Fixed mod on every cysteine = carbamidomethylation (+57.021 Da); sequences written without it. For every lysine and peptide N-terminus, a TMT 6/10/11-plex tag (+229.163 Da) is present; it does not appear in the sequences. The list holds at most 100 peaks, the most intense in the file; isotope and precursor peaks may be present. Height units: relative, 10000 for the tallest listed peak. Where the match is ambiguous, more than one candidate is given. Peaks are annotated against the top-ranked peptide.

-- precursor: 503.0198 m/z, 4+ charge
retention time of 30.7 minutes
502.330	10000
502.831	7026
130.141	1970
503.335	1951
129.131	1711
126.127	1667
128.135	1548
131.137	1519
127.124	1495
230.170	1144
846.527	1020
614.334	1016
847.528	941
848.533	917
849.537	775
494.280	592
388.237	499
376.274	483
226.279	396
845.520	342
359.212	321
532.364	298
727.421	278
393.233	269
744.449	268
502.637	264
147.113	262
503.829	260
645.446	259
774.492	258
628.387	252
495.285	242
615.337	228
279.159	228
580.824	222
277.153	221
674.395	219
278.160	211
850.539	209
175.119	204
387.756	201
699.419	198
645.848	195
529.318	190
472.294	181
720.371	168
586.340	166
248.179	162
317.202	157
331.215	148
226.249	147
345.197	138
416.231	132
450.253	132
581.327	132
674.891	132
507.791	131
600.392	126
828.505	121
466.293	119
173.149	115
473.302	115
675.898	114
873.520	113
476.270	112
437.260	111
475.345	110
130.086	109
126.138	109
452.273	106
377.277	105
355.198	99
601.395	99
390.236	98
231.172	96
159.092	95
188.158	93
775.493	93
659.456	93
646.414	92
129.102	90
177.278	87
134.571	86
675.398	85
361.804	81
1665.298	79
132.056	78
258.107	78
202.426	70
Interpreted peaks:
130.141  reporter ion
129.131  reporter ion
126.127  reporter ion
128.135  reporter ion
131.137  reporter ion
127.124  reporter ion
230.170  whole tag
494.280  b2
393.233  b1
774.492  y4
495.285  b2 isotope
580.824  y7^2
175.119  y1
387.756  y4^2
720.371  b4
331.215  y3^2
581.327  y7^2 isotope
507.791  y6-NH3^2
466.293  a2
476.270  b2-H2O
452.273  y5^2
231.172  whole tag isotope
775.493  y4 isotope
Best candidate: YTPEEEQELEKR
P(correct): 0.99
Mods: only the fixed ones
Molecular formula: C82[13C]8H143N19[15N]2O30
Calculated mass: 2008.0519 Da
Precursor error: -0.9 ppm
Matched intensity: 30%
Bond coverage: 8 of 11
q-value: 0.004
From protein: Protein ITPRID2 (ITPRID2, P28290)
Order taken from the database: P3-E4, E6-Q7, E10-K11

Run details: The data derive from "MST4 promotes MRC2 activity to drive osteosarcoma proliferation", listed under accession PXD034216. Sample from Homo sapiens. The digesting enzyme was trypsin. Instrument = Orbitrap Fusion; fragmentation = HCD.